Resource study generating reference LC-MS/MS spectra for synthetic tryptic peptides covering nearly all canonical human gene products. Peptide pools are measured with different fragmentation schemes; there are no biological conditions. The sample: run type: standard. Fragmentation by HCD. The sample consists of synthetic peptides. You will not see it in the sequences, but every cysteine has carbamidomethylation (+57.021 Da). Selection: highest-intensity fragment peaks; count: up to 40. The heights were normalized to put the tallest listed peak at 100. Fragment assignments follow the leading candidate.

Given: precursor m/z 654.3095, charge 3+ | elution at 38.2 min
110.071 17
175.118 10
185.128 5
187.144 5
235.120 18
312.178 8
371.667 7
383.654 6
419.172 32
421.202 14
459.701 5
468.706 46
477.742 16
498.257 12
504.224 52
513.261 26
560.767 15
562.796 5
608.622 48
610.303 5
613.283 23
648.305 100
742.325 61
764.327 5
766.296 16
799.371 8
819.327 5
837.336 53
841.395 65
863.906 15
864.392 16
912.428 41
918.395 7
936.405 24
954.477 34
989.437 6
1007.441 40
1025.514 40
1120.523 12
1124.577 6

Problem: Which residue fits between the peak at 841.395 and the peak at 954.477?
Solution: The separation is 113.082, consistent with leucine or isoleucine (L/I) at residue mass 113.084.

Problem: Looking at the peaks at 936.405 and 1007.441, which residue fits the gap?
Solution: Peak-to-peak difference 71.036; matches alanine (A), residue mass 71.037.

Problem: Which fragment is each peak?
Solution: y1 175.12, y2 312.18, y3 498.26, y4 613.28, y5 742.33, y5++ 371.67, y6 841.40, y6++ 421.20, y7 954.48, y7++ 477.74, y8 1025.51, y8++ 513.26, y9 1124.58, y9++ 562.80, y15++ 863.91, y16++ 912.43, y16+++ 608.62, b2 235.12, b7 766.30, b7++ 383.65, b8 837.34, b8++ 419.17, b9 936.41, b9++ 468.71, b10 1007.44, b10++ 504.22, b11 1120.52, b11++ 560.77, b12++ 610.30, b8-H2O 819.33, b9-H2O 918.40, b9-H2O++ 459.70, b10-H2O 989.44, precursor-H2O+++ 648.31, internal AL 185.13, H immonium 110.07

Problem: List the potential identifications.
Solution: HPESGEEAVALVEDWHR (confidence 99%)